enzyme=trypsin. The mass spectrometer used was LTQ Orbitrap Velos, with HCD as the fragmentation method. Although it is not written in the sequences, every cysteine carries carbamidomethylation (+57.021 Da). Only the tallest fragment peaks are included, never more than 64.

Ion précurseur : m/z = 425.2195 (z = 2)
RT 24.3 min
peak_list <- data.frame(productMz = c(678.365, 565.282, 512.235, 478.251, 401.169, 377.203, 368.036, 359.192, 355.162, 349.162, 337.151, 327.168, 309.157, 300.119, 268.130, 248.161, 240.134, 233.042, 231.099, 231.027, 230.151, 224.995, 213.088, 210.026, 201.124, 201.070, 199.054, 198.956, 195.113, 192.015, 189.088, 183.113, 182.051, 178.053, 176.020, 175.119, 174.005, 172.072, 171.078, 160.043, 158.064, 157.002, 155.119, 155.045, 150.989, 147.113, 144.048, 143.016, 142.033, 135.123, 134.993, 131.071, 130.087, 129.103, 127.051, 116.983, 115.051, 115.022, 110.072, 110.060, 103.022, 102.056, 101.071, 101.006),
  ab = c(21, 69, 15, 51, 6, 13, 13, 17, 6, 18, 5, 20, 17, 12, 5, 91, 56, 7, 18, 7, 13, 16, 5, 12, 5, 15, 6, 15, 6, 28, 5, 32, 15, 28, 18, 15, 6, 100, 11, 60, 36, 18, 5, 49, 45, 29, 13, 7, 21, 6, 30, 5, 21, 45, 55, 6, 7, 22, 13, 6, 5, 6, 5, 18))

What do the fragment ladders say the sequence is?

The precursor, m/z 425.2195 with charge state 2+, has neutral mass 848.424 Da.

For the y series, read from the C-terminus and start from water plus a proton (19.018):
y1 147.113: +128.095 = K
y2 248.161: +101.048 = T
y3 377.203: +129.042 = E
y4 478.251: +101.048 = T
y5 565.282: +87.031 = S
y6 678.365: +113.083 = L/I
Mass difference, last y ion to MH+: 171.07 = possibly G + N (order not shown)

Sequence with mass gaps: <gap 171.07>LSTETK. Leu and Ile weigh the same, so both are written L.

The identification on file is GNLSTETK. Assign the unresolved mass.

Gap 171.07 -> GN (171.064)
The whole peptide comes to 848.424 Da, against 848.424 measured.

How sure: 0.99
Fragment assignments:
m/z 102.056: imm. E
m/z 129.103: y1-H2O
m/z 130.087: y1-NH3
m/z 147.113: y1
m/z 155.045: b2-NH3
m/z 172.072: b2
m/z 230.151: y2-H2O
m/z 248.161: y2
m/z 268.130: b3-NH3
m/z 355.162: b4-NH3
m/z 359.192: y3-H2O
m/z 377.203: y3
m/z 478.251: y4
m/z 565.282: y5
m/z 678.365: y6